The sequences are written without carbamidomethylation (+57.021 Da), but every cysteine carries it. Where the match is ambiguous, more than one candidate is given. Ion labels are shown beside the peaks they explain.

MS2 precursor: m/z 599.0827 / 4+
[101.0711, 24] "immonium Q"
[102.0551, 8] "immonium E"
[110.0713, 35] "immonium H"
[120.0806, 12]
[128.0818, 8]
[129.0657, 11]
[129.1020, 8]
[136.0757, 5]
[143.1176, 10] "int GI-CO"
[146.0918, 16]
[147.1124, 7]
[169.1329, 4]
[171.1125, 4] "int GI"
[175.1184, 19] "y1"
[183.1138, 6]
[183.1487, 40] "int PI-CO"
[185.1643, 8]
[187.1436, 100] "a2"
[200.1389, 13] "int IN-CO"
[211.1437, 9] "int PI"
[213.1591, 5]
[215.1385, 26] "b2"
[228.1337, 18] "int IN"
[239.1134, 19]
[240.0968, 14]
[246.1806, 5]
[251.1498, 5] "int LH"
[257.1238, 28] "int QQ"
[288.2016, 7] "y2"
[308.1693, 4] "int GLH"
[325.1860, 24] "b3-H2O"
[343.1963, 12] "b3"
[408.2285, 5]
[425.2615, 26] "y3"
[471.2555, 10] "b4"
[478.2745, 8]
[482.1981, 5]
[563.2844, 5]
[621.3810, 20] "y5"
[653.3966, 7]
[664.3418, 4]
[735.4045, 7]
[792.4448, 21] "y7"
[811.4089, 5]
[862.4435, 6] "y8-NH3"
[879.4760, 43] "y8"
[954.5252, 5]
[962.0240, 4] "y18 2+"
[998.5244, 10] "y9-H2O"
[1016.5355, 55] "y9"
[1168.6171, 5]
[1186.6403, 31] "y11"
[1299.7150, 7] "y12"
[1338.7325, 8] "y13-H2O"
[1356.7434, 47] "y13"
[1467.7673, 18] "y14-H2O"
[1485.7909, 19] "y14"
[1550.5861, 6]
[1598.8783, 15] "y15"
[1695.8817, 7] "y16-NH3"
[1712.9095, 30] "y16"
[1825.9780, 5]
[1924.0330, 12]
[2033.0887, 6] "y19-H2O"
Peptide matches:
* TIQQPINLEGIGLHSGNPVHLR | 99%
Formula: C105H173N33O31 | Precursor error: +1.7 ppm | Explained intensity: 79% | Bonds covered: 16 of 21

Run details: enzyme=trypsin. MS used: Q Exactive. Fragment m/z values are singly charged equivalents where a charge could be assigned, and as recorded otherwise.